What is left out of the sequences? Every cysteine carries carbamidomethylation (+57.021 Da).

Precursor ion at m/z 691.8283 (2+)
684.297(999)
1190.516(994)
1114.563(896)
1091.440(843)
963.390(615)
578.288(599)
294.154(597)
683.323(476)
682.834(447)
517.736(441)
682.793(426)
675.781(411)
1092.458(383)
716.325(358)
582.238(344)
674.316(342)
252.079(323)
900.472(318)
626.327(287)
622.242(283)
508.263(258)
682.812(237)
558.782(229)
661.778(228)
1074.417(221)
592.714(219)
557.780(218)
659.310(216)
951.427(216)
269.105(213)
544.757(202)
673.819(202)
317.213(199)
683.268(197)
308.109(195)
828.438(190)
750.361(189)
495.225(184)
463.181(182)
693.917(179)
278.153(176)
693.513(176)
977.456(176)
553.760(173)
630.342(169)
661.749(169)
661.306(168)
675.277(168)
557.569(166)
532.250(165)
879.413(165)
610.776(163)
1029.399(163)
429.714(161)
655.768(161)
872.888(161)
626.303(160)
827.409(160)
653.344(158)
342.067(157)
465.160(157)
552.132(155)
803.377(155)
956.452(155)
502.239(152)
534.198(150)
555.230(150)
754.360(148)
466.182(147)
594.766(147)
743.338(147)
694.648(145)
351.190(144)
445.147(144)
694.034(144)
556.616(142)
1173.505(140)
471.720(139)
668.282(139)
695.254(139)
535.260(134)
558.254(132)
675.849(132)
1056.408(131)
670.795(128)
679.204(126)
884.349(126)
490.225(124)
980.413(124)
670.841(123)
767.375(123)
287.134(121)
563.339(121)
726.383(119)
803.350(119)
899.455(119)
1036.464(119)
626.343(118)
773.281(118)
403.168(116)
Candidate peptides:
1. MHSQAHLATGAMK - 99%
Modified residues: none | Elemental formula: C57H95N19O17S2 | Calculated monoisotopic mass: 1381.6595 Da | Matched intensity: 22% | Bond coverage: 8 of 12 | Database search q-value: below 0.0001 | Neutral mass: 1381.642 Da | Stretches of unproven order: S3-Q4, H6-L7, A8-T9, M12-K13
Peak annotations:
- y2, 278.153
- y6, 578.288
- y8, 828.438
- y9, 899.455
- y11, 1114.563
- y11²⁺, 557.780
- y12²⁺, 626.327
- b2, 269.105
- b5, 555.230
- b9, 977.456
- b10²⁺, 517.736
- y5-NH3, 490.225
- b4-H2O, 466.182
- b6-NH3, 675.277
- b11-NH3²⁺, 544.757
- precursor-H2O²⁺, 682.834
- precursor-NH3²⁺, 683.323
- internal-SQA, 287.134
Looks chimeric with: GHVQCSNTYYR, charge 2, m/z 692.80; its peaks: b3 294.154, b5 582.238, y7 963.390, y9 1190.516

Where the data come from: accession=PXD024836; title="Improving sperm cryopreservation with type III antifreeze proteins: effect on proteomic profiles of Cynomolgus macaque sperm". Conditions of this sample: organism: Macaca fascicularis; material: sperm. Protease: trypsin. Instrument of acquisition: timsTOF Pro.